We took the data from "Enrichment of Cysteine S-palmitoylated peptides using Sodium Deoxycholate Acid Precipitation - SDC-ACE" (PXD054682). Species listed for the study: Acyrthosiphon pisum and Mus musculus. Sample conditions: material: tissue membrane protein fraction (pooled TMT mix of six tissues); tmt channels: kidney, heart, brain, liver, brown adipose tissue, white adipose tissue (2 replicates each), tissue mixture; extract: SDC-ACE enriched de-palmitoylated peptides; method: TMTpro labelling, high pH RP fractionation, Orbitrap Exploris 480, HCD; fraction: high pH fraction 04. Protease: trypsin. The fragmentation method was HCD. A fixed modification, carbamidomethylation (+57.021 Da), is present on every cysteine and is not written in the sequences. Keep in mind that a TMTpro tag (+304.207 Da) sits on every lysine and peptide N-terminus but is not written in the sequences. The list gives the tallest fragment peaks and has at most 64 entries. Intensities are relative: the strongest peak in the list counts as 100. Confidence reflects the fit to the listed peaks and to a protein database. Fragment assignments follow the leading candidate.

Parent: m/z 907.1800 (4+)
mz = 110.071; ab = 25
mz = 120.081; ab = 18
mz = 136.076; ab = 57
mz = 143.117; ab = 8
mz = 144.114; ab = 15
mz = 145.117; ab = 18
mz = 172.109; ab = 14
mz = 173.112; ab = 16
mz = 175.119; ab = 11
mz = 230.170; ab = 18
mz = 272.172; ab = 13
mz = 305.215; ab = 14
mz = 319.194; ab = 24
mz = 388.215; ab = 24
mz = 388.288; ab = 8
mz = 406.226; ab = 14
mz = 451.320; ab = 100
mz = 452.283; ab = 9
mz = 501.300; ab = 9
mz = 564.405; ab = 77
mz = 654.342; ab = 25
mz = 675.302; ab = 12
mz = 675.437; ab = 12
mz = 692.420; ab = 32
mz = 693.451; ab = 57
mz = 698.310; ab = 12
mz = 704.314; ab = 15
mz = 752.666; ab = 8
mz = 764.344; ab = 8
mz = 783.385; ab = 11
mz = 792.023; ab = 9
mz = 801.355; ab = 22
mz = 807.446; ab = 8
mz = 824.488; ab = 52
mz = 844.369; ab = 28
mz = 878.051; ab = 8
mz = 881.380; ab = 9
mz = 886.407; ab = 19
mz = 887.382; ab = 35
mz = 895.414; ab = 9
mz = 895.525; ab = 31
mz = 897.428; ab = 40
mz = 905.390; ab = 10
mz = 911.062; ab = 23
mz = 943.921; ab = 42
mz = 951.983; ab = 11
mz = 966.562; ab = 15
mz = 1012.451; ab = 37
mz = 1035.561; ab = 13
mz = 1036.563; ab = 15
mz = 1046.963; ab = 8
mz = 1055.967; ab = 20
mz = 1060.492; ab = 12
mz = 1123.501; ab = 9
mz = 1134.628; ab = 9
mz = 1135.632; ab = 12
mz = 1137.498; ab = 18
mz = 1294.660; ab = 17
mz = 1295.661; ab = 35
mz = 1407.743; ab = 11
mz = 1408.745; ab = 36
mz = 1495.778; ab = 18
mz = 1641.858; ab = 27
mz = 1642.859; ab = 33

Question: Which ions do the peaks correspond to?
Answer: 110.071 [H immonium] | 120.081 [F immonium] | 136.076 [Y immonium] | 305.215 [tag ion] | 451.320 [y1+] | 452.283 [b1+] | 564.405 [y2+] | 654.342 [b3+] | 675.302 [b14+++] | 675.437 [y3-H2O+] | 693.451 [y3+] | 704.314 [b15+++] | 783.385 [b4+] | 801.355 [b17+++] | 824.488 [y4+] | 844.369 [b18+++] | 886.407 [b12++] | 887.382 [b19+++] | 895.525 [y5+] | 897.428 [b6+] | 911.062 [b20+++] | 943.921 [b13++] | 966.562 [y6+] | 1012.451 [b14++] | 1046.963 [b15-H2O++] | 1055.967 [b15++] | 1060.492 [b7+] | 1137.498 [b16++]

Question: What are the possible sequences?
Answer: FSDEGGYTCFFRDHSYQEEAAMELK
ID confidence: 0.99

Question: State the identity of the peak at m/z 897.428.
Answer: It is b6+ at m/z 897.428: the first 6 residues (FSDEGG), charge 1+.

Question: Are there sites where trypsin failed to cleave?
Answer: The enzyme failed to cut after R12, giving a count of 1.

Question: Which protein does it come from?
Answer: Myelin-oligodendrocyte glycoprotein (Mog, Q61885, Mus musculus), residues 118 to 142.